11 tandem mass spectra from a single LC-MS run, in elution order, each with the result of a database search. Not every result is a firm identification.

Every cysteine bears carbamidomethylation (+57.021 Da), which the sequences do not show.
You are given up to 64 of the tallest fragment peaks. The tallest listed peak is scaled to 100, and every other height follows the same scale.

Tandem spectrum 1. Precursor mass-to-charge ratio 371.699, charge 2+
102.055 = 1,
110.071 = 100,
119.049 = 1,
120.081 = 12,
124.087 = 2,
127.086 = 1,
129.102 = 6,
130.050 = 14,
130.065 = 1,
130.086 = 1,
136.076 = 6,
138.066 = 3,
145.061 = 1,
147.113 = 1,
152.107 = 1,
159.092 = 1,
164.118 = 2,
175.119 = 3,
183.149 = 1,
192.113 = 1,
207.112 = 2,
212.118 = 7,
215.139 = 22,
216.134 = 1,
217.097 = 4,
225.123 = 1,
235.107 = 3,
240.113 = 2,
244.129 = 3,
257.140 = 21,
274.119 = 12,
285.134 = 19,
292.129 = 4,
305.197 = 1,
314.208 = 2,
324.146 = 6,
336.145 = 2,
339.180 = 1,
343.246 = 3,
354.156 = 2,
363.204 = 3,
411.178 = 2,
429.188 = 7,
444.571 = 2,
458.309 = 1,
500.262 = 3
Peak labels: no ion series assigned
Peptide: no confident match

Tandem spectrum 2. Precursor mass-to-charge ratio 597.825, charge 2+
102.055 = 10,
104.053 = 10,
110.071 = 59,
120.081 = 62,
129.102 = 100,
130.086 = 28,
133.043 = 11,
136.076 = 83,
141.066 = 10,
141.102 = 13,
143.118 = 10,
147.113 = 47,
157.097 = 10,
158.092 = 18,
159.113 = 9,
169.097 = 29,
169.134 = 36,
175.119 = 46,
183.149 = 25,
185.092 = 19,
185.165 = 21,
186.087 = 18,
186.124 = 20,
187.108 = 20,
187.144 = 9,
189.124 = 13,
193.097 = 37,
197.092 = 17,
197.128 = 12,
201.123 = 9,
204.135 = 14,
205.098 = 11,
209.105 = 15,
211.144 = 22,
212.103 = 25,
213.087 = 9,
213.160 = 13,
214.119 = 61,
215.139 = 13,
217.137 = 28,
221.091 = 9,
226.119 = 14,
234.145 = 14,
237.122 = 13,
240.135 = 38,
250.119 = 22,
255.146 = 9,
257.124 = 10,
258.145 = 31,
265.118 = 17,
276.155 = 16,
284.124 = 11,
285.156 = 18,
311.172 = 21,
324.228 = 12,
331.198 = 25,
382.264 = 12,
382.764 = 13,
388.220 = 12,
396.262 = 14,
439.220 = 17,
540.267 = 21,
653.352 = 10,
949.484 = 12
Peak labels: 147.113 y1 +K, 276.155 y2 +E, 439.220 y3 +Y, 540.267 y4 +T, 653.352 y5 +I, 214.119 b2 +VN, 285.156 b3 +A, 129.102 y1-H2O, 130.086 y1-NH3, 258.145 y2-H2O, 197.092 b2-NH3, 186.124 a2, 257.124 int(NAA), 102.055 E immonium, 136.076 Y immonium
Peptide: VNAASVITYEK - 0.95
Elemental formula: C53H87N13O18

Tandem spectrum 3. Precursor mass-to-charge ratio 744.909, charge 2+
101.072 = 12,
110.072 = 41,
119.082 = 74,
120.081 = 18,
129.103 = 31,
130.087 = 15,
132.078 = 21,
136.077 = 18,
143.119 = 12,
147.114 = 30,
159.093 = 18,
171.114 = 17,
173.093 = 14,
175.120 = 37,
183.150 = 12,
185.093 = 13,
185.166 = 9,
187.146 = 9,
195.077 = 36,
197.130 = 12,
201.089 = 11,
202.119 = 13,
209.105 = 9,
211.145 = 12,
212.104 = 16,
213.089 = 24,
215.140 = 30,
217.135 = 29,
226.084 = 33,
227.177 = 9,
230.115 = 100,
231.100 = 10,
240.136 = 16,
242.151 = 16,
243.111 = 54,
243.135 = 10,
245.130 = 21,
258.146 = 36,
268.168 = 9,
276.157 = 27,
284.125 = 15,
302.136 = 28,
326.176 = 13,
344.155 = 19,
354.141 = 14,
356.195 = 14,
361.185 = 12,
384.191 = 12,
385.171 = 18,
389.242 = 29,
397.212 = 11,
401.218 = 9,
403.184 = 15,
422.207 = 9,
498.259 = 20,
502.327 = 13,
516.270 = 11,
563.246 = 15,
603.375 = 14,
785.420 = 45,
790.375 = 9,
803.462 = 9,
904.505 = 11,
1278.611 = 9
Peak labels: no ion series assigned
Peptide: none found

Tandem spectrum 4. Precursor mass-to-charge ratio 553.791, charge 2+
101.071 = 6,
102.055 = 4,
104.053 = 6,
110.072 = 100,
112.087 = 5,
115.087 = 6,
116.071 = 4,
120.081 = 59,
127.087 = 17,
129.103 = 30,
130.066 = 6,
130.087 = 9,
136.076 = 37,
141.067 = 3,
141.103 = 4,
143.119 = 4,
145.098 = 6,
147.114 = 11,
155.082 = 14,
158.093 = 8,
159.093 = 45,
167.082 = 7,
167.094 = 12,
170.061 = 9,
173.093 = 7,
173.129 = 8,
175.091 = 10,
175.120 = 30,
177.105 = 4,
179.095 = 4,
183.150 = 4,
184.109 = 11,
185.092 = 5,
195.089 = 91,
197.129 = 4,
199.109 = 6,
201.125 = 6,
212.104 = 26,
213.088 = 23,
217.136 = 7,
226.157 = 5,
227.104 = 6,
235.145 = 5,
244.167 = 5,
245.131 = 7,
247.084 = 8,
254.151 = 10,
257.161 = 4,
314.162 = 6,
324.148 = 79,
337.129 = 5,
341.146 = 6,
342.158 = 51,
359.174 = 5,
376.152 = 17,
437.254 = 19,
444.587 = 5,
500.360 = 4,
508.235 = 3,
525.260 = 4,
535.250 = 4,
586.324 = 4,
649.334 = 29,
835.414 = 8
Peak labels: 175.120 y1 +R, 437.254 y3 +YV, 649.334 y5 +PD, 835.414 y6 +W, 173.093 b2 +AT, 158.093 y1-NH3, 257.161 y2-NH3, 535.250 y4-NH3, 155.082 b2-H2O, 254.151 b3-H2O, 145.098 a2, 244.167 a3, 376.152 int(PDY), 112.087 R-NH3 immonium, 136.076 Y immonium, 159.093 W immonium
Peptide: ATVWPDYVR - 0.80

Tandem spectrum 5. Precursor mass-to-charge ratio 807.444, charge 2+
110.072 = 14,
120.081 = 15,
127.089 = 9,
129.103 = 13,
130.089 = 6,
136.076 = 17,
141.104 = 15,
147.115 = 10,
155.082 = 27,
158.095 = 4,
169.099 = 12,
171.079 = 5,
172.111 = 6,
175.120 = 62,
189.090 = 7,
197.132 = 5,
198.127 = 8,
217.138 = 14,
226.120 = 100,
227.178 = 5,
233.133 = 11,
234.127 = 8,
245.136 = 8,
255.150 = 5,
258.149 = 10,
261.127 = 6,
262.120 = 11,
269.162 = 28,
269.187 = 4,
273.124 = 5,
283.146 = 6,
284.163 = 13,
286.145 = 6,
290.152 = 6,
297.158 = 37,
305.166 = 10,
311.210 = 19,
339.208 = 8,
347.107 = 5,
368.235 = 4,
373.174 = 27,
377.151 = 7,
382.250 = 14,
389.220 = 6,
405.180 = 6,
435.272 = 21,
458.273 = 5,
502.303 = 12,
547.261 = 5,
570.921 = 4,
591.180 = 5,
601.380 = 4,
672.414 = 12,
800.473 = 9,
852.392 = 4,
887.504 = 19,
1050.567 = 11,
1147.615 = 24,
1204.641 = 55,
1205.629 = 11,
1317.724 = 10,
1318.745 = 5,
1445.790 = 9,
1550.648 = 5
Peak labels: no ion series assigned
Peptide: no reliable match

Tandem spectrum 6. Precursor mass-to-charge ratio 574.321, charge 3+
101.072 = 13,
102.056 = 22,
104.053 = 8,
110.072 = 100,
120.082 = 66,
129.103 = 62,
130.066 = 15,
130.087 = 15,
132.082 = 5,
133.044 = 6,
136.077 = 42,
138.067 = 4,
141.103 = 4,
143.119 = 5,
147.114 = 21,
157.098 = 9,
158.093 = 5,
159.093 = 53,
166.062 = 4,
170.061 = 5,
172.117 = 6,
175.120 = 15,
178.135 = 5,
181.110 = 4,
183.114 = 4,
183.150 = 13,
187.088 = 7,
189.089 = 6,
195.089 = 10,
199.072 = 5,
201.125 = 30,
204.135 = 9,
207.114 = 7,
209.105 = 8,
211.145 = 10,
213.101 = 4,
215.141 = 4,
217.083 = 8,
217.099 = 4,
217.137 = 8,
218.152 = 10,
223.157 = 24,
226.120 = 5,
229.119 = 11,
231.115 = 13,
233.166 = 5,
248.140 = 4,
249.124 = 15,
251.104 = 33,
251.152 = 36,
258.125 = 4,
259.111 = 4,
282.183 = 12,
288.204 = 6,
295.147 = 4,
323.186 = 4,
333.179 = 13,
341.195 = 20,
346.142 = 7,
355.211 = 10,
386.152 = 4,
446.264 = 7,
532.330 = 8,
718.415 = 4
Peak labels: 147.114 y1 +K, 204.135 y2 +G, 341.195 y3 +H, 251.152 b2 +HL, 532.330 b5 +PIA, 718.415 b6 +W, 129.103 y1-H2O, 130.087 y1-NH3, 323.186 y3-H2O, 223.157 a2, 282.183 int(PIA), 102.056 E immonium, 110.072 H immonium, 136.077 Y immonium, 159.093 W immonium
Peptide: HLPIAWIESGYIHGK - 0.45

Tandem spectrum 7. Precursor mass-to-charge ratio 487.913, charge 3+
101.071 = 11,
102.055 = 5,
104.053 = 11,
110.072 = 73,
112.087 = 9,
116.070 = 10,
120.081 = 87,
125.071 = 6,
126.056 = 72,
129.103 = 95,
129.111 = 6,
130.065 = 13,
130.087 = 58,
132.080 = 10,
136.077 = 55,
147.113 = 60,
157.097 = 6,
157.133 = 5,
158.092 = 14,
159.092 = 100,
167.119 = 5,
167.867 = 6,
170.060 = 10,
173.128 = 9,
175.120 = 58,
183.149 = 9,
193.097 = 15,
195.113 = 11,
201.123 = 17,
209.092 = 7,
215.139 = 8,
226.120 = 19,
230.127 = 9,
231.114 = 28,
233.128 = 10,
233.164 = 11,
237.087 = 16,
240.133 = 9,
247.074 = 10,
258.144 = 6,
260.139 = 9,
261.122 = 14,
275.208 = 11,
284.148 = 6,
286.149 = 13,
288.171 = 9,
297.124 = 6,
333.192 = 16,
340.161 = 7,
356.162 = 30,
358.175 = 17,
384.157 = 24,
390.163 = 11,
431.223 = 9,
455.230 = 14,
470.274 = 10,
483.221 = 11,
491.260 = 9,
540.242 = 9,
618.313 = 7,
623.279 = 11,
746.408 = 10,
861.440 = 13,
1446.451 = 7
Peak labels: no ion series assigned
Peptide: none found

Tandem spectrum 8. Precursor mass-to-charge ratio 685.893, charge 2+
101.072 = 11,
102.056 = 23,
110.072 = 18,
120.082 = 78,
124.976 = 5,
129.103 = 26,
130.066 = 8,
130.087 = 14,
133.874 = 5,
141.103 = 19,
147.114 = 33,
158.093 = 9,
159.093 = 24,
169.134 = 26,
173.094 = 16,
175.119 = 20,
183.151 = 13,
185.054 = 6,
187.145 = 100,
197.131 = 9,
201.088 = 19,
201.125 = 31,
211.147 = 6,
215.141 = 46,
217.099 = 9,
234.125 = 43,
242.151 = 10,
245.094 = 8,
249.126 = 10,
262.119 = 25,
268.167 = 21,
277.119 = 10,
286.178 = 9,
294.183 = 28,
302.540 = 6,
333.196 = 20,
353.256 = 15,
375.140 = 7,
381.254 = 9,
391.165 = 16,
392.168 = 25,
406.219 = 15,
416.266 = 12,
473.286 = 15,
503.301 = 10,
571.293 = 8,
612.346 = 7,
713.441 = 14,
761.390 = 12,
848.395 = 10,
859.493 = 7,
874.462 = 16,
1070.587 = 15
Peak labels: 147.114 y1 +K, 333.196 y2 +W, 503.301 y4 +GI, 713.441 y6 +PL, 215.141 b2 +TL, 286.178 b3 +A, 129.103 y1-H2O, 130.087 y1-NH3, 197.131 b2-H2O, 268.167 b3-H2O, 187.145 a2, 381.254 int(PLGI), 102.056 E immonium, 159.093 W immonium
Peptide: TLAEATAPLGIWK - 0.90
Elemental formula: C64H103N15O18

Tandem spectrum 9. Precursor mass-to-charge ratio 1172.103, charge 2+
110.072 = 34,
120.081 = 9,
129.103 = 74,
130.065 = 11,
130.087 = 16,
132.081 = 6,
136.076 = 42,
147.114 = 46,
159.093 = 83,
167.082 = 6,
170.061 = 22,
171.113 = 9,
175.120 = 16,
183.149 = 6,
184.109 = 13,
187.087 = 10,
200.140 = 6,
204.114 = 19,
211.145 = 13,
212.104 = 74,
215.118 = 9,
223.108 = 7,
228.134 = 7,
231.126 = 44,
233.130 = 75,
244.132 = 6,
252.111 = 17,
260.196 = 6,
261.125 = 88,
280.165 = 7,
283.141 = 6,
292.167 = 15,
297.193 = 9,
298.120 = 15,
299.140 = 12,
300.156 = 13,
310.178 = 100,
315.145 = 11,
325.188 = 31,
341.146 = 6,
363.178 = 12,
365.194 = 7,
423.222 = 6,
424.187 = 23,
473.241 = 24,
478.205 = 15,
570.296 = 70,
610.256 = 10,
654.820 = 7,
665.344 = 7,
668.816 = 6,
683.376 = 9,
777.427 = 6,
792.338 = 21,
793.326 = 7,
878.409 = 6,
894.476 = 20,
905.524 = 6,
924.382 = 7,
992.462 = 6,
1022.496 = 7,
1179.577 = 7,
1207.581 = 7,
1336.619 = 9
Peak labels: no ion series assigned
Peptide: no reliable match

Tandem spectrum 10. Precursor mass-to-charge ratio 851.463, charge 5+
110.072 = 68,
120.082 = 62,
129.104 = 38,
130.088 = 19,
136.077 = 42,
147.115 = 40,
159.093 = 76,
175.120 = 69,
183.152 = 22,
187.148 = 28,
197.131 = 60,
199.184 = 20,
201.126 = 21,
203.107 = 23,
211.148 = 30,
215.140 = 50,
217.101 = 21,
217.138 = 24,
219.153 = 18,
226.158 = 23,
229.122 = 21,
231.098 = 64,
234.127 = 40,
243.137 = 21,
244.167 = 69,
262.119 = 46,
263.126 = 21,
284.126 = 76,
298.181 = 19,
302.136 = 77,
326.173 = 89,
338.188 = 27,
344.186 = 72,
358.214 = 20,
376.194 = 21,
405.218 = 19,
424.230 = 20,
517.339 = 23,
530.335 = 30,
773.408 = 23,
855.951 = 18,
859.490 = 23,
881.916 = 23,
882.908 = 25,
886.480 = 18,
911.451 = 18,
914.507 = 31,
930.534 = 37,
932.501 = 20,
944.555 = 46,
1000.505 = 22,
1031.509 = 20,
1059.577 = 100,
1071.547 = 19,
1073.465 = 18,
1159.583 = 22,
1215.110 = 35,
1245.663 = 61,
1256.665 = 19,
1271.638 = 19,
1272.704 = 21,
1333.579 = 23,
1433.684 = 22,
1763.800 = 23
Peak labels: 175.120 y1 +R, 530.335 y4 +ILE, 859.490 y7 +TLD, 930.534 y8 +A, 1059.577 y9 +E, 1159.583 y20^2+, 773.408 y20^3+, 302.136 b3 +DSV, 1215.110 y21-NH3^2+, 1271.638 y22-NH3^2+, 284.126 b3-H2O, 110.072 H immonium, 136.077 Y immonium
Peptide: DSVIIGGYREPLPSPLIQPIRPEQAENSHEATLDILER - 0.60

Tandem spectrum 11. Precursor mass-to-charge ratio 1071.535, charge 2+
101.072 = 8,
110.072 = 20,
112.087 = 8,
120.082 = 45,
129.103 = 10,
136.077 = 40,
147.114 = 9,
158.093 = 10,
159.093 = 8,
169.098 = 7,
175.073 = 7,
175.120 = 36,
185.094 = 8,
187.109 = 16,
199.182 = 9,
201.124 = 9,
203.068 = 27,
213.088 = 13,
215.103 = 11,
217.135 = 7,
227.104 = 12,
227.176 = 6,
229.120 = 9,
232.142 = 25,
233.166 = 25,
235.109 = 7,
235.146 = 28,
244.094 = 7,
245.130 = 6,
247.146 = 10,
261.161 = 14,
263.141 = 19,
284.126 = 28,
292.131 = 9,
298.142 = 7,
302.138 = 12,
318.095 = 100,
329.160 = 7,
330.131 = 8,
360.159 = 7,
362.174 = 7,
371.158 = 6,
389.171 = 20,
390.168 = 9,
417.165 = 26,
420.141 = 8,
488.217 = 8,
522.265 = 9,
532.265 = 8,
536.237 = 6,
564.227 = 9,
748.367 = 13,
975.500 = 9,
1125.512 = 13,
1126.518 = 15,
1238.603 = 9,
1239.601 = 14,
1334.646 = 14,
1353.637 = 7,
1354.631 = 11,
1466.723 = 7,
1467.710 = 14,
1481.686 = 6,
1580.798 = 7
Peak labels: no ion series assigned
Peptide: unassigned

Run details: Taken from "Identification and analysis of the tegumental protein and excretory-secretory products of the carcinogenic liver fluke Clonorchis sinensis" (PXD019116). Species listed for the study: Rattus norvegicus and Clonorchis sinensis. Proteome characterisation of adult Clonorchis sinensis liver flukes, a carcinogenic parasite, to find excretory-secretory products, tegument proteins and outer surface proteins. Three fractions were each analysed once: 6-h culture supernatant, sequentially extracted tegument, and surface-biotinylated proteins purified by streptavidin. Sample details: time: adult stage. Digestion enzyme: trypsin. The instrument used was LTQ Orbitrap Elite.